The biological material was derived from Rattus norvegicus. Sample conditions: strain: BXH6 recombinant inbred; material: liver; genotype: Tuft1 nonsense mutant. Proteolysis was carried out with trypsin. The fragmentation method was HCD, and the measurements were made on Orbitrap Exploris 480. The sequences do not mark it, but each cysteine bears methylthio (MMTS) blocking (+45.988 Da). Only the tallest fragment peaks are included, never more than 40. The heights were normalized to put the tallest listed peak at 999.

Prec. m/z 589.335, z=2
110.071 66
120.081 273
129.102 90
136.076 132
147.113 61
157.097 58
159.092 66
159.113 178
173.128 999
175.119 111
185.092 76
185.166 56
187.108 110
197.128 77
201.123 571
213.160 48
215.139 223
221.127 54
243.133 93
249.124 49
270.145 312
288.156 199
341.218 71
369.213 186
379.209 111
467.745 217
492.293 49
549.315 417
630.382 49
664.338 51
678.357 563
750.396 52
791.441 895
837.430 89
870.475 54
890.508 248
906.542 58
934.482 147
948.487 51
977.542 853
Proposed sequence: SLSVLEGLGFR 99%
Modified residues: none
Chemical formula: C53H88N14O16
Calculated monoisotopic mass: 1176.6503 Da
Backbone bonds with an ion: 8 of 10
Residues whose order the peaks leave open: S1-L2, G9-F10
Fragment assignments: imm. F at 120.081, int(SV-CO) at 159.113, a2 at 173.128, y1 at 175.119, int(VL-CO) at 185.166, int(SV) at 187.108, b2 at 201.123, int(VL) at 213.160, int(LE-CO) at 215.139, int(LE) at 243.133, b3-H2O at 270.145, b3 at 288.156, b4-H2O at 369.213, y3 at 379.209, y4 at 492.293, y5 at 549.315, y6 at 678.357, y7 at 791.441, y8 at 890.508, y9 at 977.542